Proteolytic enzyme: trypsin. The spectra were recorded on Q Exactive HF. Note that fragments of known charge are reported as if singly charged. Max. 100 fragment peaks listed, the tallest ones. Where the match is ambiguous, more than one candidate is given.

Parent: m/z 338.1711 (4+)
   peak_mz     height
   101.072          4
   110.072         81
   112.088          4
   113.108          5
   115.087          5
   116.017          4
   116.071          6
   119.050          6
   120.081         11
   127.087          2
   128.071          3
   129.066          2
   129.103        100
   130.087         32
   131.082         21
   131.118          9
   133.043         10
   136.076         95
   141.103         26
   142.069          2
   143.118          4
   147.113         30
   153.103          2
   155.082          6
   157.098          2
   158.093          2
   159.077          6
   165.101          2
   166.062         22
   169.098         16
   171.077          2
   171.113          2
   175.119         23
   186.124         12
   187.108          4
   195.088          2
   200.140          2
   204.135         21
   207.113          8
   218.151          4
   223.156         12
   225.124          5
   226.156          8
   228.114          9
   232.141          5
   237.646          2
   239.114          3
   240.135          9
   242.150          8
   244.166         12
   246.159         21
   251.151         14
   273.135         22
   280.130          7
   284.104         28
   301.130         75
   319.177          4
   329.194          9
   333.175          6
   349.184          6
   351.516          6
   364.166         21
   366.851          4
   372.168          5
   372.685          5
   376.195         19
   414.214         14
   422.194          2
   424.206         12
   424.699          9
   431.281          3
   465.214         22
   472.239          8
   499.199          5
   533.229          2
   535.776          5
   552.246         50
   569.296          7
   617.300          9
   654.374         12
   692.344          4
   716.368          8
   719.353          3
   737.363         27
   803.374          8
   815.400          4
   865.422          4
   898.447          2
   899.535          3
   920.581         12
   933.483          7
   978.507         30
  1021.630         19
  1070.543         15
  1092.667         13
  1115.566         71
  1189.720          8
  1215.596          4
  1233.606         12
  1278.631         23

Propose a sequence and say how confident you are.
AYHLQK(+57.02)STC(+57.02)GK (0.90)

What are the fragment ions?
{"y1-H2O": 129.103, "Imm-Y": 136.076, "Imm-H": 110.072, "int(YH)": 301.130, "y9": 1115.566, "y5": 552.246, "y1-NH3": 130.087, "y1": 147.113, "y8": 978.507, "y6": 737.363, "y10": 1278.631, "y4": 465.214, "int(YH-CO)": 273.135, "y3": 364.166, "y2": 204.135, "int(HL)": 251.151, "int(YHL)": 414.214, "int(HL-CO)": 223.156, "y7-H2O 2+": 424.206, "y2-H2O": 186.124, "Imm-C(cam)": 133.043, "y7-NH3 2+": 424.699, "a2": 207.113, "int(LQ)": 242.150, "b3": 372.168, "y7": 865.422, "Imm-Q": 101.072, "y2-NH3": 187.108, "y6-H2O": 719.353}

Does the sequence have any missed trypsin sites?
No missed cleavages.

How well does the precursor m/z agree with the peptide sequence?
Error -0.4 ppm vs. calculated m/z 338.1712.